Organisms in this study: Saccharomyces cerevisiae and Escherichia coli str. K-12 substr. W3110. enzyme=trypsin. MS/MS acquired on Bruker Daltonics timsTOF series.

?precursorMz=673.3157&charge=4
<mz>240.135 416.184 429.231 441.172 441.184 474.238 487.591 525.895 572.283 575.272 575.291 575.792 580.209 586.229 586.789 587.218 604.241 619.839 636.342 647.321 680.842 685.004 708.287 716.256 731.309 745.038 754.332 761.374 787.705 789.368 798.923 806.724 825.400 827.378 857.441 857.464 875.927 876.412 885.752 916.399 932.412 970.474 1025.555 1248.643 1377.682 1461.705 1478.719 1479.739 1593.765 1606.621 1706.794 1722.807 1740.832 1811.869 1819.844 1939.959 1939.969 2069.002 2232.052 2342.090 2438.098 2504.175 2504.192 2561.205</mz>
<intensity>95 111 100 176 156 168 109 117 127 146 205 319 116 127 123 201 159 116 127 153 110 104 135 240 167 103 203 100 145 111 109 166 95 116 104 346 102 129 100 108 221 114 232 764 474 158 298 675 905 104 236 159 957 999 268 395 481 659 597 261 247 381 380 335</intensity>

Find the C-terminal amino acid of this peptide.
The residue is arginine (R).

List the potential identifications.
EGSGQYEKAFDTEVYHRFEIER
Conf.: secure
Other contenders: none

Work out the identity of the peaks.
441.172 [b5-H2O+], 575.291 [y8++], 604.241 [b6-H2O+], 647.321 [y15+++], 680.842 [y10-NH3++], 932.412 [b9-H2O+], 970.474 [y15++], 1248.643 [y9+], 1377.682 [y10+], 1461.705 [y11-NH3+], 1478.719 [y11+], 1593.765 [y12+], 1722.807 [y13-H2O+], 1740.832 [y13+], 1811.869 [y14+], 1939.969 [y15+], 2069.002 [y16+], 2232.052 [y17+], 2342.090 [y18-H2O+], 2504.192 [y20+], 2561.205 [y21+]

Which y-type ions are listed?
y8, y9, y10, y11, y12, y13, y14, y15, y16, y17, y20 and y21.

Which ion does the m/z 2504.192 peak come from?
Ion y20+ is the peak at m/z 2504.192: the last 20 residues (SGQYEKAFDTEVYHRFEIER), charge 1+.